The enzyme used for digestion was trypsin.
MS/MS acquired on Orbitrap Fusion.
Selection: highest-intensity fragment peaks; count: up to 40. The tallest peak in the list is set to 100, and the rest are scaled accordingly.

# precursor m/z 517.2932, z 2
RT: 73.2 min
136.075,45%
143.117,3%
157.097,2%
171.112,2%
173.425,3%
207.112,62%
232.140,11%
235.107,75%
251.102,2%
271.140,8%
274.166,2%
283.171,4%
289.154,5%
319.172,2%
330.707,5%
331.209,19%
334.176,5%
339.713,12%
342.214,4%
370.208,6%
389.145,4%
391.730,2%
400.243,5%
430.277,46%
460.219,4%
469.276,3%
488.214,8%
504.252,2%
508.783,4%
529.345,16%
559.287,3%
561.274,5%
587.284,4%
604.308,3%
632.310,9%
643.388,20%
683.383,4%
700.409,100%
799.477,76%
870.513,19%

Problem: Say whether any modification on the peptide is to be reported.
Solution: None to report.

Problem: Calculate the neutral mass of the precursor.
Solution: It comes to 1032.572 Da, via (m/z − 1.00728) × 2.

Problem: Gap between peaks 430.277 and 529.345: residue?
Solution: Gap of 99.068 observed, consistent with residue mass 99.068 for valine (V).

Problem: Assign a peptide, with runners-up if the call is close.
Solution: {"YAVGNVVVGR": 0.99}

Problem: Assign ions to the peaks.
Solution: 232.140 is y2 | 331.209 is y3 | 430.277 is y4 | 529.345 is y5 | 643.388 is y6 | 700.409 is y7 | 799.477 is y8 | 400.243 is y8 2+ | 870.513 is y9 | 235.107 is b2 | 334.176 is b3 | 604.308 is b6 | 683.383 is y7-NH3 | 391.730 is y8-NH3 2+ | 488.214 is b5-NH3 | 587.284 is b6-NH3 | 207.112 is a2 | 508.783 is parent-NH3 2+ | 143.117 is AV-CO internal | 157.097 is VG internal | 171.112 is AV internal | 271.140 is VGN internal | 370.208 is VGNV internal | 136.075 is Y immonium